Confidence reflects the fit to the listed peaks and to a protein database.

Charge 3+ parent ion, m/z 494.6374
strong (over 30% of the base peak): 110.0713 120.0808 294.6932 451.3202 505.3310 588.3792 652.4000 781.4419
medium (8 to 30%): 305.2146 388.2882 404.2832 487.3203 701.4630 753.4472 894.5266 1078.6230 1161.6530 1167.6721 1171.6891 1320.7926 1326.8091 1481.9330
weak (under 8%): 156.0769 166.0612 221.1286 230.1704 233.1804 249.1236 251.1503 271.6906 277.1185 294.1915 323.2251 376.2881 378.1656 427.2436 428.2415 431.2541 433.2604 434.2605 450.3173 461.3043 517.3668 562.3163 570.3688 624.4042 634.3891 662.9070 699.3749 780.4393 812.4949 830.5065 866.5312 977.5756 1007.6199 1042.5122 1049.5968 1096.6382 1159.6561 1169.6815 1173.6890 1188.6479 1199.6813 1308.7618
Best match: [+304.2071]-VTFEIHK[+304.2071]
Estimated probability: 0.99
PTMs: a TMTpro tag on the N-terminus and a TMTpro tag on K7
Bond coverage: 6 of 6
From protein: Lipopolysaccharide-responsive and beige-like anchor protein (Lrba, A0A0G2JYR4)
Protein positions: 923-929
Organism: Rattus norvegicus
Neutral mass: 1480.890 Da
Order not shown by the fragments: none
Peak assignments:
imm. H	110.0713
imm. F	120.0808
internal TF-28	221.1286
internal TF	249.1236
internal IH	251.1503
internal FE	277.1185
y2(2+)	294.6932
tag ion	305.2146
a1	376.2881
internal TFE	378.1656
b1	404.2832
y1	451.3202
b2-18	487.3203
b2	505.3310
y2-18	570.3688
y2	588.3792
a3	624.4042
b3-18	634.3891
b3	652.4000
y3	701.4630
a4	753.4472
b4	781.4419
y4-18	812.4949
y4	830.5065
a5	866.5312
b5	894.5266
y5	977.5756
y6	1078.6230

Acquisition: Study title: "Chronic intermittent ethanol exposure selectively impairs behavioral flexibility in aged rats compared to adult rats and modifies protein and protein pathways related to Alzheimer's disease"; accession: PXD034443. Organism: Rattus norvegicus. The sample: material: hippocampus; time: young adult (8 weeks old at start); tmt mix: ethanol gavage and water gavage rats; fraction: 12. Digested with trypsin. The mass spectrometer used for acquisition was Q Exactive HF.